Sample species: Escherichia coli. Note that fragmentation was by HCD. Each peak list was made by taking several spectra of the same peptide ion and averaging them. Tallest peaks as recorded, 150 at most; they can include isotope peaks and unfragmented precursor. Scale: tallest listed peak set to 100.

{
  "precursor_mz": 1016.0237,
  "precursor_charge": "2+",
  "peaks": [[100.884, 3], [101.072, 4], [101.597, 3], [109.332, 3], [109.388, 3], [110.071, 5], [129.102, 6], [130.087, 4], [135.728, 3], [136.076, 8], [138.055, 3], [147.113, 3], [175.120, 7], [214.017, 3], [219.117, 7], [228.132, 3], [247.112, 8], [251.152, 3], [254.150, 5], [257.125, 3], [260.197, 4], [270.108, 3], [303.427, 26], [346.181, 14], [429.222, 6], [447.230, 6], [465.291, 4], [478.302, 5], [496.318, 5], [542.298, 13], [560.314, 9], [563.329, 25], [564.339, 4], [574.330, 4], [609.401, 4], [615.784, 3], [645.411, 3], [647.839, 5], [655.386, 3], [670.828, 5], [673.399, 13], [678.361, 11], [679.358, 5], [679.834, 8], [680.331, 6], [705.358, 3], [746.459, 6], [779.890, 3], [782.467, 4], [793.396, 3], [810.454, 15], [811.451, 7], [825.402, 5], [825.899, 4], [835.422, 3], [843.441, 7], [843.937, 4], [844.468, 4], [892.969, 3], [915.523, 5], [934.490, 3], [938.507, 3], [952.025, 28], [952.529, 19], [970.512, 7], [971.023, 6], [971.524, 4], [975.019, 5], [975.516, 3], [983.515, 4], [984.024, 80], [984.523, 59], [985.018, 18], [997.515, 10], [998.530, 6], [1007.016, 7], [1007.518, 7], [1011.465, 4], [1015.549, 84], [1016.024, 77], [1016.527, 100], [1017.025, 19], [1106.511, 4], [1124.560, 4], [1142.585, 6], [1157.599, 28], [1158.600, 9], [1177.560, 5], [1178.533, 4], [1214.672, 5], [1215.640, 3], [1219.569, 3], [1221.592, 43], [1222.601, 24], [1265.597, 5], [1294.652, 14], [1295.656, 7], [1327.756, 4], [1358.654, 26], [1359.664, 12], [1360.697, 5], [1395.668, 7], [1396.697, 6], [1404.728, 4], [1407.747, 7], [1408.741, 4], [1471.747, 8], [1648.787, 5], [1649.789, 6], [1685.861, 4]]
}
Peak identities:
563.329 y5
678.361 y6
793.396 y7
1011.465 y9
1124.560 y10
1221.592 y11
1358.654 y12
679.834 y12^2+
1471.747 y13
1685.861 y15
843.441 y15^2+
892.969 y16^2+
247.112 b2
346.181 b3
447.230 b4
560.314 b5
673.399 b6
810.454 b7
1157.599 y11-64
1294.652 y12-64
647.839 y12-64^2+
670.828 y12-18^2+
1407.747 y13-64
811.451 y15-64^2+
429.222 b4-18
496.318 b5-64
542.298 b5-18
609.401 b6-64
655.386 b6-18
746.459 b7-64
1404.728 b13-64
219.117 a2
645.411 a6
782.467 a7
984.024 precursor-64^2+
1007.016 precursor-18^2+
1016.024 precursor^2+
465.291 internal TLIH
110.071 immonium H
564.339 y5 M+1
679.358 y6 M+1
680.331 y12^2+ M+1
843.937 y15^2+ M+1
984.523 precursor-64^2+ M+1
985.018 precursor-64^2+ M+2
1007.518 precursor-18^2+ M+1
1016.527 precursor^2+ M+1
1017.025 precursor^2+ M+2
1158.600 y11-64 M+1
1222.601 y11 M+1
1295.656 y12-64 M+1
1359.664 y12 M+1
1408.741 y13-64 M+1
Hits: {"M(+15.99)VVTLIHPIAM(+15.99)DDGLRFA": "confident, 99%"}
Formula: C90H147N23O26S2 | Calculated mass: 2030.0329 Da | Bonds covered: 11 of 17 | Order not fixed by the main ion series: M1-V2, A10-M11, G14-A18